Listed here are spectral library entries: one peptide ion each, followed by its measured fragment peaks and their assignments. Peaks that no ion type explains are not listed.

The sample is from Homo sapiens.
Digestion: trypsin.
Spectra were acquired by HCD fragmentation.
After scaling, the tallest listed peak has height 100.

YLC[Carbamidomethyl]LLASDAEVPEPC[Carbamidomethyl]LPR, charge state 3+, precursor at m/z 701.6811
<pre>
> 157.133: 3 [int LA-CO]
> 175.119: 7 [y1]
> 183.076: 3 [int AE-H2O]
> 185.129: 3 [int LA]
> 199.108: 16 [int PE-CO]
> 201.087: 7 [int AE]
> 227.103: 19 [int PE]
> 249.159: 5 [a2]
> 272.172: 7 [y2]
> 274.122: 4 [int LC[Carbamidomethyl]]
> 277.153: 3 [b2]
> 321.674: 8 [y5^2+]
> 371.176: 4 [int PC[Carbamidomethyl]L]
> 387.206: 7 [int LC[Carbamidomethyl]L]
> 434.722: 3 [y7^2+]
> 437.186: 9 [b3]
> 545.285: 4 [y4]
> 550.271: 7 [b4]
> 642.340: 57 [y5]
> 663.354: 9 [b5]
> 734.392: 7 [b6]
> 771.380: 5 [y6]
> 868.433: 100 [y7]
> 936.454: 5 [b8]
> 967.508: 4 [y8]
> 1007.492: 4 [b9]
</pre>
Probability correct: 99%

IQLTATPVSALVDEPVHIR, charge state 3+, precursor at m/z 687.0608
<pre>
> 102.056: 11 [imm(E)]
> 110.072: 12 [imm(H)]
> 157.134: 11 [int AL-CO]
> 159.077: 8 [int SA]
> 169.134: 28 [int PV-CO]
> 173.093: 14 [int TA]
> 175.120: 17 [y1]
> 185.129: 9 [int AL]
> 187.145: 7 [int LT-CO]
> 197.129: 24 [int PV]
> 214.156: 12 [a2]
> 215.140: 15 [int LT]
> 225.124: 29 [b2-NH3]
> 242.151: 100 [b2]
> 266.151: 10 [int PVS-H2O]
> 272.162: 6 [int SAL]
> 284.162: 8 [int PVS]
> 288.204: 11 [y2]
> 355.198: 8 [int PVSA]
> 355.237: 9 [b3]
> 366.713: 7 [y6-H2O^2+]
> 369.216: 10 [int ATPV]
> 387.228: 8 [int LTAT]
> 425.262: 10 [y3]
> 468.283: 8 [int PVSAL]
> 621.386: 46 [y5]
> 716.404: 33 [y13^2+]
> 750.429: 33 [y6]
> 766.928: 7 [y14^2+]
> 767.430: 11 [y14^2+ isotope]
> 865.456: 51 [y7]
> 909.515: 7 [y17^2+]
> 910.018: 11 [y17^2+ isotope]
> 964.527: 45 [y8]
> 1077.610: 25 [y9]
> 1148.658: 10 [y10]
> 1235.680: 22 [y11]
> 1431.799: 17 [y13]
</pre>
Probability correct: 99%

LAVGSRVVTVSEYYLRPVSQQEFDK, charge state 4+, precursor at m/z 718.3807
<pre>
> 120.081: 5 [imm(F)]
> 129.103: 4 [y1-H2O]
> 130.087: 2 [y1-NH3]
> 136.076: 22 [imm(Y)]
> 147.113: 5 [y1]
> 157.134: 33 [a2]
> 185.129: 39 [b2]
> 217.082: 3 [int SE]
> 262.140: 5 [y2]
> 409.208: 5 [y3]
> 755.382: 19 [y12^2+]
> 836.917: 30 [y13^2+]
> 863.107: 51 [y22^3+]
> 865.523: 4 [b9-H2O]
> 881.417: 4 [y7]
> 883.533: 5 [b9]
> 896.134: 100 [y23^3+]
> 901.439: 14 [y14^2+]
> 919.813: 42 [y24^3+]
> 944.963: 28 [y15^2+]
> 994.498: 5 [y16^2+]
> 1045.010: 6 [y17^2+]
> 1045.520: 11 [y17^2+ isotope]
</pre>
Probability correct: 99%

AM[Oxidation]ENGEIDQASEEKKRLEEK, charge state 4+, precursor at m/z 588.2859
<pre>
> 129.102: 100 [y1-H2O]
> 130.086: 24 [y1-NH3]
> 147.113: 47 [y1]
> 155.081: 18 [b2-CH4SO]
> 219.079: 26 [b2]
> 276.155: 14 [y2]
> 519.187: 12 [b5]
> 584.231: 23 [b6-CH4SO]
> 594.832: 13 [y9^2+]
> 638.348: 64 [y10^2+]
> 648.228: 21 [b6]
> 664.856: 13 [y11-H2O^2+]
> 673.867: 76 [y11^2+]
> 728.891: 16 [y12-H2O^2+]
> 729.384: 51 [y12-NH3^2+]
> 737.897: 47 [y12^2+]
> 795.409: 80 [y13^2+]
> 802.478: 13 [y6]
> 851.952: 37 [y14^2+]
> 944.982: 20 [y16^2+]
</pre>
Probability correct: 99%